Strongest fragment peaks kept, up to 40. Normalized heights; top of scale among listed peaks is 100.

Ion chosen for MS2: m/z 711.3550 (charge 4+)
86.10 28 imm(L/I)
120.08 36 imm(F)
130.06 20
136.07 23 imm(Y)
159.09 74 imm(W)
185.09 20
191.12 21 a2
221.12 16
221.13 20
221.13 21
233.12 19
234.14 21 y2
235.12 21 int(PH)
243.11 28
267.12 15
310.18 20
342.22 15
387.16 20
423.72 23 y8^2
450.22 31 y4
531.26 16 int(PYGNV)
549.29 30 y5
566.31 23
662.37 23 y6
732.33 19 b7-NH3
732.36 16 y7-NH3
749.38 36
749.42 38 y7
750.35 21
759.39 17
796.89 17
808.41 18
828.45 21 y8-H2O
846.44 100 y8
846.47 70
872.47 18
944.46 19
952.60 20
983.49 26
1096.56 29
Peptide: AFPYGNVAFPHLPGSAPSWPSLVDTSK
Est. probability: 0.60
Neutral mass: 2841.391 Da

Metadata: The sample was sourced from Homo sapiens. Recorded for this sample: material: induced pluripotent stem cells; strain: 32R1-P32. Protein digestion was performed with trypsin. For these measurements the instrument was TripleTOF 5600.